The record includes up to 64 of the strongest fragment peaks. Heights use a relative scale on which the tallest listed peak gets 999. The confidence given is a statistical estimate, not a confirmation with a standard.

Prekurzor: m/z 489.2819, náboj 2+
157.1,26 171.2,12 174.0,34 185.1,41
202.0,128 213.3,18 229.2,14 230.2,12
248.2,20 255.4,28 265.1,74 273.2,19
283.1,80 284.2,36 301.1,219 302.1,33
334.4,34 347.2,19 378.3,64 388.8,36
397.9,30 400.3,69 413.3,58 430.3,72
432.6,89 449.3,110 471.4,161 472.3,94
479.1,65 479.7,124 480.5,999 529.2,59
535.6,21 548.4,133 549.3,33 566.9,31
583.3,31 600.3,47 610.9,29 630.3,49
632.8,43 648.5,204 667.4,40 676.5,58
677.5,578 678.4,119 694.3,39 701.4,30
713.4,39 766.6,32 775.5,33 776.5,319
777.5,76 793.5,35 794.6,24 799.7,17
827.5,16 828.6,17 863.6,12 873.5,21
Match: NSVEVALNK(+4)
Estimated confidence: almost certain, 99%
Matched intensity: 68%; Bonds covered: 8 of 8; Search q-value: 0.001; Source protein: Tyrosine--tRNA ligase, cytoplasmic (YARS1, P54577); Position in protein: 311-319; Organism: Homo sapiens
Ion assignments: 265.1 is y2, 378.3 is y3, 449.3 is y4, 548.4 is y5, 677.5 is y6, 776.5 is y7, 388.8 is y7^2, 432.6 is y8^2, 202.0 is b2, 301.1 is b3, 430.3 is b4, 529.2 is b5, 600.3 is b6, 713.4 is b7, 827.5 is b8, 248.2 is y2-NH3, 185.1 is b2-NH3, 283.1 is b3-H2O, 583.3 is b6-NH3, 174.0 is a2, 480.5 is parent-H2O^2, 549.3 is y5 13C, 678.4 is y6 13C, 777.5 is y7 13C

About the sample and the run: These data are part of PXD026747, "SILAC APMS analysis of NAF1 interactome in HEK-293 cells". The sample material stems from Homo sapiens. Recorded for this sample: strain: Flp-In T-REx 293; material: cells; time: 3 h induction. Digestion enzyme: trypsin. Instrument for these spectra: LTQ Orbitrap Elite. The fragment scans are low resolution (about ±0.5 m/z).